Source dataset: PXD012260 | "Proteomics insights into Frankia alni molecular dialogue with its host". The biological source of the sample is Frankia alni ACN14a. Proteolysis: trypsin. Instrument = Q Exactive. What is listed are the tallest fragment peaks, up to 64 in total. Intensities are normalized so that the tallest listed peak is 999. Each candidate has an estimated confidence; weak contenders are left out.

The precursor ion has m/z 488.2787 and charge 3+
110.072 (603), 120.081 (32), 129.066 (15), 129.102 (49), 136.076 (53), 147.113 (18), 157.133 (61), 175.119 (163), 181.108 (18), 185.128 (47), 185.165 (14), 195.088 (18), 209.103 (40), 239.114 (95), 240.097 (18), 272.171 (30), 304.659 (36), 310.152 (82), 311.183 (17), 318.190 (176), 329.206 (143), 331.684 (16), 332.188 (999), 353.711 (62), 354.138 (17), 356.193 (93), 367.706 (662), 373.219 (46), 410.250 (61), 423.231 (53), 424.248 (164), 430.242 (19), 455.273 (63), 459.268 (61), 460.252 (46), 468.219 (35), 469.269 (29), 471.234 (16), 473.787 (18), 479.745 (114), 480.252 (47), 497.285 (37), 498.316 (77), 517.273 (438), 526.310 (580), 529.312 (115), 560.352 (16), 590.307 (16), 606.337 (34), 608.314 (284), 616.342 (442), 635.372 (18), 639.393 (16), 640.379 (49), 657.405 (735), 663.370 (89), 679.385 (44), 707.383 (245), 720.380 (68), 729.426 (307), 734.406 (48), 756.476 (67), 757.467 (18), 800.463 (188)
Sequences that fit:
1) RLNAAHALVGSPTR | confident
Theoretical neutral mass: 1461.8164 Da
Precursor error: -1.5 ppm
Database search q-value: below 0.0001
Protein's organism: Frankia alni
Observed mass: 1461.814 Da
Residues the ladder does not order: R1-A4, P12-T13
Peak assignments: {"b6++": 332.19, "b7++": 367.71, "Imm-H": 110.07, "b5": 526.31, "y6": 616.34, "y5": 517.27, "y7": 729.43, "y8": 800.46, "b8++": 424.25, "y1": 175.12, "y3-NH3": 356.19, "b6": 663.37, "a5": 498.32, "b4": 455.27, "int(AL-CO)": 157.13, "b7": 734.41, "int(AL)": 185.13, "y4": 460.25, "y3": 373.22, "int(AH)": 209.10, "y9++": 469.27, "b9++": 473.79, "a6": 635.37, "int(AH-CO)": 181.11}